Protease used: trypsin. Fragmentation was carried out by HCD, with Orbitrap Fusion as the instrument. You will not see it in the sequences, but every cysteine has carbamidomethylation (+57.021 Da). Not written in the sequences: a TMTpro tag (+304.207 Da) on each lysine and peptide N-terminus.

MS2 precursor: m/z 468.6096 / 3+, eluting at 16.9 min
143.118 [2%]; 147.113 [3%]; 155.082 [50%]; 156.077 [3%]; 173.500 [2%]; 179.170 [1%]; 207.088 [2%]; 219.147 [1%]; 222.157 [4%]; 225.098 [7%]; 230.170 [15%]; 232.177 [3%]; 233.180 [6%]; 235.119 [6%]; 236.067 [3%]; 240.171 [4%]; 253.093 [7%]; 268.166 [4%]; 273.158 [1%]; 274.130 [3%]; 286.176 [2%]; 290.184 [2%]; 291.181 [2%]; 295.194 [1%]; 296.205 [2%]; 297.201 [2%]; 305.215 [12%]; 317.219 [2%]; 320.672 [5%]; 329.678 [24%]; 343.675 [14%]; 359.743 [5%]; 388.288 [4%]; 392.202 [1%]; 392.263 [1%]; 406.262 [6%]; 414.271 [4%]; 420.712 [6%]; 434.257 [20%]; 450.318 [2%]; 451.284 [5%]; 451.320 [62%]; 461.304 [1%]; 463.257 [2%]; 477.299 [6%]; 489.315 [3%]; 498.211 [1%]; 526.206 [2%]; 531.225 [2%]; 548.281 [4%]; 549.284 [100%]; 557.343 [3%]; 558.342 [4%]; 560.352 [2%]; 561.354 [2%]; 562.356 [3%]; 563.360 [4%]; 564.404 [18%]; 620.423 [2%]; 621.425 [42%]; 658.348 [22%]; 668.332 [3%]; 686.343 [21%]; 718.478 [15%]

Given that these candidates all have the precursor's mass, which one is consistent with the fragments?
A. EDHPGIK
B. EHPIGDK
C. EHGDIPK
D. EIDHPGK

A, i.e. EDHPGIK. Matched b and y ions per candidate: 11 for A, 2 for B, 2 for C and 2 for D.

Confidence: 99%
Marked peaks: 155.082 int(PG); 225.098 int(DH-CO); 235.119 int(HP); 253.093 int(DH); 268.166 int(PGI); 305.215 tag ion; 343.675 b3++; 359.743 y4++; 392.202 b4++; 406.262 a1; 420.712 b5++; 434.257 b1; 451.320 y1; 549.284 b2; 564.404 y2; 621.425 y3; 658.348 a3; 668.332 b3-H2O; 686.343 b3; 718.478 y4